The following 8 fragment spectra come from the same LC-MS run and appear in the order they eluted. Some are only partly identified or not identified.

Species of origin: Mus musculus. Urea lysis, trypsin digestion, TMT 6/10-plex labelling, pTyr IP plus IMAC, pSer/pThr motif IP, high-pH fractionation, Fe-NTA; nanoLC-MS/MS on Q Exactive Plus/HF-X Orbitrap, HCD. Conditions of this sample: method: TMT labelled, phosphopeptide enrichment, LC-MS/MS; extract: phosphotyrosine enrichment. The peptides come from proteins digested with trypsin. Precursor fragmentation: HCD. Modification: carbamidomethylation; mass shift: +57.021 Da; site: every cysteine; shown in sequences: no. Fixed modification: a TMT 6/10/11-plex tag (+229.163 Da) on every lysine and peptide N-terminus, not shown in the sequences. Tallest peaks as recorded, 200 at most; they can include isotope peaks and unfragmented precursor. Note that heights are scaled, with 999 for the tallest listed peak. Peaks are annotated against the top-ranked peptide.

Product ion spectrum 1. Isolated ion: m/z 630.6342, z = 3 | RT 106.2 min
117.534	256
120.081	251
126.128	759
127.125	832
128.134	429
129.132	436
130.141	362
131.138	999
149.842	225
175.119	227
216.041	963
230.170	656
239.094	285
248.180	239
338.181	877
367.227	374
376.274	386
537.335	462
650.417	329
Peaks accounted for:
175.119 → y1 +R
338.181 → y2 +Y
367.227 → b1 +H
537.335 → b3 +IG
650.417 → b4 +L
216.041 → imm Y(ph)
230.170 → intact tag
126.128 → reporter ion
127.125 → reporter ion
128.134 → reporter ion
129.132 → reporter ion
130.141 → reporter ion
131.138 → reporter ion
Candidates:
#1 HIGLVY(+79.97)SGM(+15.99)GPDYR 0.85
#2 HIGLVYS(+79.97)GM(+15.99)GPDYR 0.05
These differ only in where the modification sits.
PTMs: phosphorylation on Y6 and oxidation on M9 | Cleavages seen: 5 of 13

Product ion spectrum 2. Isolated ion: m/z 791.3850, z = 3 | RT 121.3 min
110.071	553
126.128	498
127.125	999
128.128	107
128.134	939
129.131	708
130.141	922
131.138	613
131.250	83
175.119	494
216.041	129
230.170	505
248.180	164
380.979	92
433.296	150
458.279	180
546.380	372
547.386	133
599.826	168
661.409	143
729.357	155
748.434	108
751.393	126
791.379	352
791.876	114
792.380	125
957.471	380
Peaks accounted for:
433.296 → y2 +GK
546.380 → y3 +L
661.409 → y4 +D
748.434 → y5 +S
729.357 → b5
957.471 → b7 +LD
791.379 → p^3
110.071 → imm H
216.041 → imm Y(ph)
230.170 → intact tag
126.128 → reporter ion
127.125 → reporter ion
128.128 → reporter ion
128.134 → reporter ion
129.131 → reporter ion
130.141 → reporter ion
131.138 → reporter ion
547.386 → y3 M+1
Candidates:
#1 GESPELDLSY(+79.97)SHSDLGK 0.70
#2 GESPELDLSYS(+79.97)HSDLGK 0.10
#3 GESPELDLS(+79.97)YSHSDLGK 0.10
These differ only in where the modification sits.

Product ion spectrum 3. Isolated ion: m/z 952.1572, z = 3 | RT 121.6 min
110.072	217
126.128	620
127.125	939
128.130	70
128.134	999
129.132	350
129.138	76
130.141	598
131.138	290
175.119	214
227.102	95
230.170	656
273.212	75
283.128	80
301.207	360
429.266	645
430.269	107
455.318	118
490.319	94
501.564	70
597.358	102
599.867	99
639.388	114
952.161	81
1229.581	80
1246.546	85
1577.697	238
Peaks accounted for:
175.119 → y1 +R
1246.546 → y10
1577.697 → y13 +PSF
301.207 → b1 +A
429.266 → b2 +Q
597.358 → b4 +PA
639.388 → b8^2
273.212 → a1
952.161 → p^3
227.102 → int(PE)
455.318 → int(PK)
230.170 → intact tag
126.128 → reporter ion
127.125 → reporter ion
128.130 → reporter ion
128.134 → reporter ion
129.132 → reporter ion
129.138 → reporter ion
130.141 → reporter ion
131.138 → reporter ion
430.269 → b2 M+1
Candidates:
#1 AQPAPKPEPSFSEY(+79.97)ASVQVQR 0.90
PTMs: phosphorylation on Y14 | Cleavages seen: 6 of 20

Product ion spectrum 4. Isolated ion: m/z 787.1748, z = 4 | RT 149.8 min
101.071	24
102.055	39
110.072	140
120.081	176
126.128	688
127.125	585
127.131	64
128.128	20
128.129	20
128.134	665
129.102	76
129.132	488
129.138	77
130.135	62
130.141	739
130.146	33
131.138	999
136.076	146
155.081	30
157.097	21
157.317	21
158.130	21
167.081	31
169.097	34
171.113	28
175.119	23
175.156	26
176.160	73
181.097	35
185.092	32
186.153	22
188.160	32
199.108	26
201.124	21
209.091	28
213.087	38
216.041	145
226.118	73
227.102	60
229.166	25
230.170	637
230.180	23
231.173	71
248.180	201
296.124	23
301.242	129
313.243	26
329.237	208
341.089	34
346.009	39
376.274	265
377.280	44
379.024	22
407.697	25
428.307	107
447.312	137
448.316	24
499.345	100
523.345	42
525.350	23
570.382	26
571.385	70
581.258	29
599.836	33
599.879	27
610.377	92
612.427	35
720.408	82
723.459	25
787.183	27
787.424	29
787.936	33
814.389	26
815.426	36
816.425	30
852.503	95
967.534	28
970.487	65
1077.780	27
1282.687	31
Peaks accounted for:
376.274 → y1 +K
523.345 → y2 +F
610.377 → y3 +S
723.459 → y4 +L
852.503 → y5 +E
967.534 → y6 +D
720.408 → y8^2 +KD
329.237 → b1 +V
428.307 → b2 +V
499.345 → b3 +A
612.427 → b4 +I
970.487 → b6 +Y(+79.97)D
301.242 → a1
102.055 → imm E
120.081 → imm F
136.076 → imm Y
216.041 → imm Y(ph)
230.170 → intact tag
126.128 → reporter ion
127.125 → reporter ion
127.131 → reporter ion
128.128 → reporter ion
128.129 → reporter ion
128.134 → reporter ion
129.132 → reporter ion
129.138 → reporter ion
130.135 → reporter ion
130.141 → reporter ion
130.146 → reporter ion
131.138 → reporter ion
231.173 → intact tag M+1
377.280 → y1 M+1
Candidates:
#1 VVAIY(+79.97)DYTKDKDDELSFK 0.95
PTMs: phosphorylation on Y5 | Cleavages seen: 12 of 17

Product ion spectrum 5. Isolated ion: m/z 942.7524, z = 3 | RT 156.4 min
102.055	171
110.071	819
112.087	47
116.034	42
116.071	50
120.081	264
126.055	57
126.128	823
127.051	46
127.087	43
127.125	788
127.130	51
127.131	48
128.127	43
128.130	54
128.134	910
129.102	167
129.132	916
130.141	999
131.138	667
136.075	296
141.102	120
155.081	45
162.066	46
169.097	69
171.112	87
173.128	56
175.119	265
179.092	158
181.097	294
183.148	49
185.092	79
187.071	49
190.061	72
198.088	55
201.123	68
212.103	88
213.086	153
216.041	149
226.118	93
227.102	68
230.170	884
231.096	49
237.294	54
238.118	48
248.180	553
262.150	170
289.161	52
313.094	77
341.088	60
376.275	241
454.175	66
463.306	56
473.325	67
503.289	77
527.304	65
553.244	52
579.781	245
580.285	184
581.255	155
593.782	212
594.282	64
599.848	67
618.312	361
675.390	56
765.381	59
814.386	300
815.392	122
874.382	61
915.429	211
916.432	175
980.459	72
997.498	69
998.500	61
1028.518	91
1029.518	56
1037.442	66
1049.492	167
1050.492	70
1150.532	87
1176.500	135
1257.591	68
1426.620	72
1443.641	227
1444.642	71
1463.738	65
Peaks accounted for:
175.119 → y1 +R
262.150 → y2 +S
814.386 → y6
915.429 → y7 +T
1028.518 → y8 +I
1257.591 → y10 +ND
1443.641 → y12 +AD
503.289 → b2 +LC
618.312 → b3 +D
765.381 → b4 +F
980.459 → b7 +GSA
1426.620 → y12-NH3
1049.492 → b8-H3PO4
593.782 → b9-H3PO4^2
171.112 → int(VA)
187.071 → int(AD)
313.094 → int(PY(+79.97)-CO)
341.088 → int(PY(+79.97))
454.175 → int(PY(+79.97)L)
553.244 → int(PY(+79.97)LV)
110.071 → imm H
112.087 → imm R-NH3
120.081 → imm F
136.075 → imm Y
216.041 → imm Y(ph)
230.170 → intact tag
126.128 → reporter ion
127.125 → reporter ion
127.130 → reporter ion
127.131 → reporter ion
128.127 → reporter ion
128.130 → reporter ion
128.134 → reporter ion
129.132 → reporter ion
130.141 → reporter ion
131.138 → reporter ion
594.282 → b9-H3PO4^2 M+1
815.392 → y6 M+1
916.432 → y7 M+1
1029.518 → y8 M+1
1050.492 → b8-H3PO4 M+1
1444.642 → y12 M+1
Candidates:
#1 LCDFGSAS(+79.97)HVADNDITPY(+79.97)LVSR 0.75
#2 LCDFGS(+79.97)ASHVADNDITPY(+79.97)LVSR 0.25
These differ only in where the modification sits.

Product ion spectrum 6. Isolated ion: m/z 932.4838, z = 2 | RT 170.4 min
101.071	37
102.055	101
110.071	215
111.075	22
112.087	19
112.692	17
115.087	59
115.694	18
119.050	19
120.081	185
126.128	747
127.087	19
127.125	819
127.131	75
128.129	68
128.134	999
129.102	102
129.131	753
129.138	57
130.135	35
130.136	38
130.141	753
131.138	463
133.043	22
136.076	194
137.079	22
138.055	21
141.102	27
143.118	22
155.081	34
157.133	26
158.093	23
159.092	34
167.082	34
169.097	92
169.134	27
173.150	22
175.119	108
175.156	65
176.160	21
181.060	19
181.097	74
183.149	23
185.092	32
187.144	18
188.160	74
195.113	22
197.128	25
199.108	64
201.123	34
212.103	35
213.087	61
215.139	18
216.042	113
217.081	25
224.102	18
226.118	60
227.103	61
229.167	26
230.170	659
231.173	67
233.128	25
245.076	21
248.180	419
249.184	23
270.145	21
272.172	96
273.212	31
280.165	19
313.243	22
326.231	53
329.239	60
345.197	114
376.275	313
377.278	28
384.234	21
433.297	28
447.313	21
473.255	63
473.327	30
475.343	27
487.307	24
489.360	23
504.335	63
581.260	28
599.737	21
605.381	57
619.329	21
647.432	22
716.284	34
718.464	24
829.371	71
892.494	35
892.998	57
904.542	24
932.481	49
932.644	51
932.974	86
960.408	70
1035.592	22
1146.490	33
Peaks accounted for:
376.275 → y1 +K
504.335 → y2 +Q
605.381 → y3 +T
718.464 → y4 +L
904.542 → y5 +W
1035.592 → y6 +M
345.197 → b1 +D
473.255 → b2 +Q
716.284 → b3 +Y(+79.97)
829.371 → b4 +L
960.408 → b5 +M
1146.490 → b6 +W
487.307 → y2-NH3
932.481 → p^2
101.071 → imm Q
136.076 → imm Y
159.092 → imm W
216.042 → imm Y(ph)
230.170 → intact tag
126.128 → reporter ion
127.125 → reporter ion
127.131 → reporter ion
128.129 → reporter ion
128.134 → reporter ion
129.131 → reporter ion
129.138 → reporter ion
130.135 → reporter ion
130.136 → reporter ion
130.141 → reporter ion
131.138 → reporter ion
137.079 → imm Y M+1
231.173 → intact tag M+1
377.278 → y1 M+1
Candidates:
#1 DQY(+79.97)LMWLTQK 0.99
PTMs: phosphorylation on Y3 | Cleavages seen: 9 of 9

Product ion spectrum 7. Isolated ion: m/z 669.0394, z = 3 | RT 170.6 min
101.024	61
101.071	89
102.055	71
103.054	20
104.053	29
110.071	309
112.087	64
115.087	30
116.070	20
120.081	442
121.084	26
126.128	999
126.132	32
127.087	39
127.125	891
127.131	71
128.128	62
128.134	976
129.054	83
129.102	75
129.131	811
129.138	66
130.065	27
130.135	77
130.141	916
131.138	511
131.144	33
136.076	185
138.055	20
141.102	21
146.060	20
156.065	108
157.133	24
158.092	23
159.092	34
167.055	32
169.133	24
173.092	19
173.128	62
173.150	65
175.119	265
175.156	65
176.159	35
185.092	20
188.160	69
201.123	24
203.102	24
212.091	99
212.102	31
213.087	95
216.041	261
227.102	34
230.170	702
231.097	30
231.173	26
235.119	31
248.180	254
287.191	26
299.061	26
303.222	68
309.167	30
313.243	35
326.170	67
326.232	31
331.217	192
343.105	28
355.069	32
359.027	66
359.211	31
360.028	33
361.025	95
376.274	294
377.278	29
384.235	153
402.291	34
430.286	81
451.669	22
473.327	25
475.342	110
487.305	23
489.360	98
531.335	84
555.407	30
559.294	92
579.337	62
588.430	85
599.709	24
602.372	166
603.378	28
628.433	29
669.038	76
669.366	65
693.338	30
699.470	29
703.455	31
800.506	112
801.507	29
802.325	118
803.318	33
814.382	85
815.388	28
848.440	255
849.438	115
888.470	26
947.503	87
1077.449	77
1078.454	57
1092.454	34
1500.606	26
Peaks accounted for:
175.119 → y1 +R
579.337 → y7^2
331.217 → b1 +T
430.286 → b2 +V
531.335 → b3 +T
602.372 → b4 +A
848.440 → b6 +MD
947.503 → b7 +V
158.092 → y1-NH3
628.433 → y3-NH3
699.470 → y4-NH3
303.222 → a1
402.291 → a2
669.038 → p^3
104.053 → imm M
112.087 → imm R-NH3
136.076 → imm Y
216.041 → imm Y(ph)
230.170 → intact tag
126.128 → reporter ion
126.132 → reporter ion
127.125 → reporter ion
127.131 → reporter ion
128.128 → reporter ion
128.134 → reporter ion
129.131 → reporter ion
129.138 → reporter ion
130.135 → reporter ion
130.141 → reporter ion
131.138 → reporter ion
131.144 → reporter ion
231.173 → intact tag M+1
603.378 → b4 M+1
669.366 → p^3 M+1
849.438 → b6 M+1
Candidates:
#1 TVTAMDVVY(+79.97)ALKR 0.99
PTMs: phosphorylation on Y9 | Cleavages seen: 7 of 12

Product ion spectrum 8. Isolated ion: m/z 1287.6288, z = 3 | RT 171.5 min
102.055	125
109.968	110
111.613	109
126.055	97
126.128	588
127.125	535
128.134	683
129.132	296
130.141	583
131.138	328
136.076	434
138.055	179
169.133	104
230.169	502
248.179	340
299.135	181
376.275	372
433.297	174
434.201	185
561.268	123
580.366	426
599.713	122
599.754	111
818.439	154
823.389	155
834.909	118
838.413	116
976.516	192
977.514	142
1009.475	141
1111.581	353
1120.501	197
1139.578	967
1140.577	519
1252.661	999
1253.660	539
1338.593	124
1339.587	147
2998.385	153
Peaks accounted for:
376.275 → y1 +K
433.297 → y2 +G
580.366 → y3 +F
823.389 → y4 +Y(+79.97)
1009.475 → y5 +W
1338.593 → y8 +AEE
818.439 → b6
976.516 → b8 +TG
1139.578 → b9 +Y
1252.661 → b10 +I
1120.501 → y6-H2O
1111.581 → a9
299.135 → int(PSN)
561.268 → int(PSNYV)
102.055 → imm E
136.076 → imm Y
230.169 → intact tag
126.128 → reporter ion
127.125 → reporter ion
128.134 → reporter ion
129.132 → reporter ion
130.141 → reporter ion
131.138 → reporter ion
977.514 → b8 M+1
1140.577 → b9 M+1
1253.660 → b10 M+1
1339.587 → y8 M+1
Candidates:
#1 SLTTGETGYIPSNYVAPVDSIQAEEWY(+79.97)FGK 0.90
PTMs: phosphorylation on Y27 | Cleavages seen: 10 of 29